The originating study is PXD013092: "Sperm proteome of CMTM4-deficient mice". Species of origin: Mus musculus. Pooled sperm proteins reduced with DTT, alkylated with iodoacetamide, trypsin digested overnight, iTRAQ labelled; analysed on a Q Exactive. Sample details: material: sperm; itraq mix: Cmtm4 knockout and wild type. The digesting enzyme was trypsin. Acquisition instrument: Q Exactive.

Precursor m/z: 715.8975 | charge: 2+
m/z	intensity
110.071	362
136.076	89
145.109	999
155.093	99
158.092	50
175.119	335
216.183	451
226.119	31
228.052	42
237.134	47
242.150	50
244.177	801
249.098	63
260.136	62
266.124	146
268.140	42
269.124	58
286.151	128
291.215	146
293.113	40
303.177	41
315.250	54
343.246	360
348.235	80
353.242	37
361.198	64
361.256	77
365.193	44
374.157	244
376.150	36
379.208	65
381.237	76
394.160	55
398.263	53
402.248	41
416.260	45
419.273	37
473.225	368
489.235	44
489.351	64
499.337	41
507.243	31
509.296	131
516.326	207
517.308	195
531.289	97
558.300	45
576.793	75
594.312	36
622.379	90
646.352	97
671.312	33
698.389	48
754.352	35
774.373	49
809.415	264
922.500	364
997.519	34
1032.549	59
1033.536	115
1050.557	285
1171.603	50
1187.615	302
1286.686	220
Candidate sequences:
1. [iTRAQ4plex]-VHQLYETIQR [99%]
Modifications: an iTRAQ 4-plex tag on the N-terminus; Calculated mass: 1429.7799 Da; Error: +0.3 ppm; Explained intensity: 66%; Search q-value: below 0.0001; Residues whose order the peaks leave open: none
Fragment annotation:
110.071,Imm-H
136.076,Imm-Y
145.109,cleaved tag
158.092,y1-NH3
175.119,y1
216.183,a1
242.150,int. QL
244.177,b1
266.124,int. HQ
286.151,y2-NH3
293.113,int. YE
303.177,y2
353.242,a2
376.150,int. YET-H2O
379.208,int. HQL
381.237,b2
394.160,int. YET
416.260,y3
507.243,int. LYET
509.296,b3
517.308,y4
594.312,y9++
622.379,b4
646.352,y5
809.415,y6
922.500,y7
997.519,b7-H2O
1032.549,y8-H2O
1033.536,y8-NH3
1050.557,y8
1187.615,y9